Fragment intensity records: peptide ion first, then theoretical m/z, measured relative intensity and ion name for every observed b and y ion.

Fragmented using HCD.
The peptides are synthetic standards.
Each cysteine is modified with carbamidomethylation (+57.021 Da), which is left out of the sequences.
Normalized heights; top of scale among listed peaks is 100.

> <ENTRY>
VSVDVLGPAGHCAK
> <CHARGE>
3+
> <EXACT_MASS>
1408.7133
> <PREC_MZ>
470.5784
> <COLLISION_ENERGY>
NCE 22
#MZ | Height | Ion
147.113 | 2 | y1
187.108 | 34 | b2
218.150 | 1 | y2
286.176 | 1 | b3
286.634 | 1 | y5++
370.679 | 14 | y7++
378.181 | 2 | y3
399.190 | 27 | y8++
401.203 | 13 | b4
455.732 | 31 | y9++
500.271 | 4 | b5
505.266 | 19 | y10++
562.779 | 55 | y11++
572.261 | 7 | y5
612.314 | 95 | y12++
643.298 | 3 | y6
655.830 | 100 | y13++
670.377 | 2 | b7
740.351 | 18 | y7
797.372 | 32 | y8
910.456 | 10 | y9
1009.525 | 1 | y10
1124.552 | 1 | y11
$$$$

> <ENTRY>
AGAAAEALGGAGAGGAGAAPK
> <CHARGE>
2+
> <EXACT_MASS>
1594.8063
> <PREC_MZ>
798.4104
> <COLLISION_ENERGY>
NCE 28
#MZ | Height | Ion
147.113 | 9 | y1
200.103 | 8 | b3
244.166 | 100 | y2
271.140 | 12 | b4
315.203 | 10 | y3
342.177 | 13 | b5
386.240 | 4 | y4
443.261 | 5 | y5
471.220 | 21 | b6
542.257 | 32 | b7
571.320 | 5 | y7
628.341 | 19 | y8
655.341 | 18 | b8
699.378 | 5 | y9
712.362 | 8 | b9
756.400 | 34 | y10
769.384 | 9 | b10
827.437 | 13 | y11
840.421 | 8 | b11
884.458 | 35 | y12
941.480 | 98 | y13
1054.564 | 52 | y14
1125.601 | 24 | y15
1254.644 | 16 | y16
1325.681 | 7 | y17
$$$$

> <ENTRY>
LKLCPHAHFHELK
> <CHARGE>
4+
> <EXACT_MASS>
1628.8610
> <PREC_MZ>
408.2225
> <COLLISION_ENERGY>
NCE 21
#MZ | Height | Ion
147.113 | 21 | y1
242.186 | 10 | b2
260.197 | 19 | y2
263.653 | 3 | y4++
337.187 | 5 | y5++
372.530 | 5 | y9+++
389.239 | 5 | y3
405.716 | 4 | y6++
414.550 | 5 | b10+++
425.873 | 7 | y10+++
441.235 | 11 | y7++
457.564 | 22 | b11+++
463.568 | 61 | y11+++
479.258 | 10 | b8++
495.259 | 10 | b12+++
506.266 | 91 | y12+++
509.764 | 8 | y8++
526.298 | 8 | y4
552.792 | 5 | b9++
558.291 | 100 | y9++
621.322 | 4 | b10++
638.306 | 20 | y10++
685.843 | 9 | b11++
694.848 | 4 | y11++
810.426 | 3 | y6
$$$$

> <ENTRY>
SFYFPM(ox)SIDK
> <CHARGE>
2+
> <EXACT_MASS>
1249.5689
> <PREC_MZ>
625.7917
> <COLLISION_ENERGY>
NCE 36
#MZ | Height | Ion
147.113 | 7 | y1
235.108 | 92 | b2
262.140 | 17 | y2
353.676 | 18 | y6++
375.224 | 9 | y3
398.171 | 18 | b3
427.210 | 15 | y7++
462.256 | 32 | y4
609.291 | 8 | y5
706.344 | 100 | y6
853.412 | 20 | y7
1016.476 | 10 | y8
$$$$

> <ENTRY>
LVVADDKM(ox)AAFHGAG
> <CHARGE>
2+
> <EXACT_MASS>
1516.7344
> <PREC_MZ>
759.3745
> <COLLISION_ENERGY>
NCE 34
#MZ | Height | Ion
147.076 | 1 | y2
204.098 | 1 | y3
213.160 | 100 | b2
312.228 | 23 | b3
341.157 | 39 | y4
383.265 | 4 | b4
480.247 | 1 | b9++
488.225 | 13 | y5
498.292 | 1 | b5
510.732 | 7 | y10++
559.262 | 9 | y6
568.245 | 4 | y11++
603.764 | 10 | y12++
613.319 | 6 | b6
630.299 | 12 | y7
653.298 | 22 | y13++
657.829 | 5 | b12++
686.340 | 7 | b13++
702.832 | 5 | y14++
721.858 | 3 | b14++
741.414 | 3 | b7
777.335 | 8 | y8
888.450 | 1 | b8
905.430 | 5 | y9
959.487 | 2 | b9
1020.457 | 6 | y10
1030.524 | 4 | b10
1135.484 | 11 | y11
1177.592 | 8 | b11
1206.521 | 18 | y12
1305.589 | 14 | y13
$$$$

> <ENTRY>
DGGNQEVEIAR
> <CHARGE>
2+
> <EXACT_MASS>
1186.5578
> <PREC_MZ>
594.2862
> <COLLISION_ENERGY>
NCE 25
#MZ | Height | Ion
173.056 | 14 | b2
175.119 | 21 | y1
230.077 | 15 | b3
246.156 | 62 | y2
294.179 | 1 | y5++
344.120 | 35 | b4
359.240 | 39 | y3
422.730 | 8 | y7++
472.179 | 25 | b5
479.751 | 18 | y8++
488.283 | 100 | y4
508.262 | 9 | y9++
536.773 | 5 | y10++
587.351 | 100 | y5
601.221 | 17 | b6
700.290 | 10 | b7
716.394 | 88 | y6
829.332 | 6 | b8
844.452 | 39 | y7
942.416 | 3 | b9
958.495 | 6 | y8
1013.453 | 2 | b10
1015.517 | 3 | y9
$$$$

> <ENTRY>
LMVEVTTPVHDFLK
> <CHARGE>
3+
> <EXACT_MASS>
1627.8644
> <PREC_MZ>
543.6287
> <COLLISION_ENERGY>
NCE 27
#MZ | Height | Ion
147.113 | 27 | y1
245.132 | 66 | b2
330.179 | 6 | y5++
344.200 | 8 | b3
407.265 | 5 | y3
428.240 | 27 | y7++
473.243 | 4 | b4
478.764 | 10 | y8++
522.292 | 8 | y4
529.287 | 17 | y9++
578.822 | 49 | y10++
643.343 | 48 | y11++
659.351 | 19 | y5
692.877 | 100 | y12++
758.397 | 27 | y13++
855.472 | 59 | y7
956.520 | 17 | y8
1057.568 | 24 | y9
1156.636 | 14 | y10
$$$$

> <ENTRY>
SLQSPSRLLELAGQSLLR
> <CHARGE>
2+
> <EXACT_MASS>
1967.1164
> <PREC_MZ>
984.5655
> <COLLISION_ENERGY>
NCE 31
#MZ | Height | Ion
175.119 | 100 | y1
201.123 | 35 | b2
288.203 | 6 | y2
329.182 | 18 | b3
416.214 | 9 | b4
513.267 | 7 | b5
556.309 | 4 | b10++
673.399 | 18 | y6
744.436 | 28 | y7
776.962 | 20 | y14++
784.426 | 7 | b15++
820.478 | 6 | y15++
857.520 | 54 | y8
982.568 | 20 | b9
986.563 | 22 | y9
1099.647 | 19 | y10
1111.611 | 39 | b10
1212.731 | 20 | y11
1224.695 | 8 | b11
1295.732 | 7 | b12
$$$$

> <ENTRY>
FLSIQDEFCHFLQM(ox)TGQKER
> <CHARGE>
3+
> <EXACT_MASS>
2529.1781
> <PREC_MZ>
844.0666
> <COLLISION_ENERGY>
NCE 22
#MZ | Height | Ion
175.119 | 3 | y1
261.160 | 33 | b2
348.192 | 15 | b3
461.276 | 3 | b4
497.243 | 2 | y8++
589.334 | 5 | b5
617.337 | 3 | y5
695.848 | 4 | y11++
704.361 | 4 | b6
775.864 | 3 | y12++
833.404 | 2 | b7
849.398 | 9 | y13++
913.919 | 12 | y14++
971.433 | 32 | y15++
1035.462 | 57 | y16++
1092.004 | 17 | y17++
1135.520 | 100 | y18++
1178.541 | 5 | b19++
1192.062 | 3 | y19++
$$$$

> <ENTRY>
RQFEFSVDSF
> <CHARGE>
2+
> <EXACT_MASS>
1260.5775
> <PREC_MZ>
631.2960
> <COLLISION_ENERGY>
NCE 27
#MZ | Height | Ion
166.086 | 61 | y1
253.118 | 60 | y2
285.167 | 2 | b2
354.677 | 1 | b5++
368.145 | 11 | y3
398.193 | 6 | b6++
432.235 | 6 | b3
447.727 | 2 | b7++
467.214 | 2 | y4
505.241 | 4 | b8++
548.757 | 5 | b9++
554.246 | 3 | y5
561.278 | 23 | b4
708.346 | 37 | b5
795.378 | 49 | b6
894.447 | 73 | b7
1009.474 | 100 | b8
1096.506 | 31 | b9
$$$$

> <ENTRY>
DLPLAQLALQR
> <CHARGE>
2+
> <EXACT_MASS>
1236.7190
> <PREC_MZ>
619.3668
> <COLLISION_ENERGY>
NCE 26
#MZ | Height | Ion
175.119 | 1 | y1
229.118 | 3 | b2
303.178 | 2 | y2
326.171 | 4 | b3
364.724 | 1 | y6++
400.243 | 1 | y7++
416.262 | 4 | y3
439.255 | 2 | b4
456.785 | 1 | y8++
487.299 | 6 | y4
505.311 | 100 | y9++
510.292 | 3 | b5
561.853 | 1 | y10++
600.383 | 4 | y5
638.351 | 1 | b6
728.441 | 7 | y6
751.435 | 1 | b7
799.478 | 9 | y7
822.472 | 1 | b8
912.562 | 3 | y8
935.556 | 1 | b9
1009.615 | 7 | y9
1063.615 | 1 | b10
$$$$

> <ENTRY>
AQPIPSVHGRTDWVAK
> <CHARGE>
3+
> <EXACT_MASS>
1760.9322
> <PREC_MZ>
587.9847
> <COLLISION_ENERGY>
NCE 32
#MZ | Height | Ion
147.113 | 8 | y1
159.113 | 1 | y3++
200.103 | 20 | b2
218.150 | 7 | y2
317.218 | 2 | y3
503.298 | 5 | y4
535.281 | 3 | y9++
584.815 | 2 | y10++
618.325 | 1 | y5
628.331 | 2 | y11++
676.857 | 100 | y12++
719.372 | 1 | y6
733.399 | 5 | y13++
781.926 | 36 | y14++
932.495 | 3 | y8
1069.554 | 4 | y9
1352.707 | 8 | y12
$$$$